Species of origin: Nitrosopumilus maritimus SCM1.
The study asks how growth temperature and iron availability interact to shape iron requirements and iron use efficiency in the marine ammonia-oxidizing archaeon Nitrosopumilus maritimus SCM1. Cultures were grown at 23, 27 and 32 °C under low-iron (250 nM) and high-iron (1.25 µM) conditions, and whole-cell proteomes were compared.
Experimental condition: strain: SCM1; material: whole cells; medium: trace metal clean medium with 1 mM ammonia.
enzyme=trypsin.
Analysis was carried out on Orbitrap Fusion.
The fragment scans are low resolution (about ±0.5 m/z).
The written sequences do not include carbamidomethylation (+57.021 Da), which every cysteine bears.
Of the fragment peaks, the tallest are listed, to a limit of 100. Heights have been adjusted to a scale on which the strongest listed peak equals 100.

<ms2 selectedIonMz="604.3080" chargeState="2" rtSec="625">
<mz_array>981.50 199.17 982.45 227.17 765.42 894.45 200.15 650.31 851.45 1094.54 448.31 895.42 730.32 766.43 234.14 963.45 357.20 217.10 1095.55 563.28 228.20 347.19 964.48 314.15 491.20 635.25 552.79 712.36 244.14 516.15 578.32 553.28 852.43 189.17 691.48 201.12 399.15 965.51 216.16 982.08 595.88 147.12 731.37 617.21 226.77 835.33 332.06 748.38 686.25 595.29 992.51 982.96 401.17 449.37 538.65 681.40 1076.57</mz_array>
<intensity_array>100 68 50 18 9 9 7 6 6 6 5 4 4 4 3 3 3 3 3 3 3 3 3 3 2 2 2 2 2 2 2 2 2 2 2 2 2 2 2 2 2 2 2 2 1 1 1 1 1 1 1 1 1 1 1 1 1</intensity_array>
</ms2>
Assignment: LISEDSDTLSK
Assignment confidence: very strong
Alternatives: nothing close
Elemental formula: C50H86N12O22; Precursor error: +2.9 ppm; Intensity explained: 67%; From protein: Thermosome (Nmar_1577, A9A5Z5); Location: 169-179; Observed mass: 1206.601 Da; Residues whose order the peaks leave open: none
Annotation: 147.12 y1; 199.17 a2; 217.10 y2-NH3; 227.17 b2; 234.14 y2; 314.15 b3; 347.19 y3; 448.31 y4; 449.37 y4 M+1; 491.20 y9++; 563.28 y5; 650.31 y6; 765.42 y7; 766.43 y7 M+1; 894.45 y8; 895.42 y8 M+1; 963.45 y9-H2O; 981.50 y9; 1094.54 y10; 1095.55 y10 M+1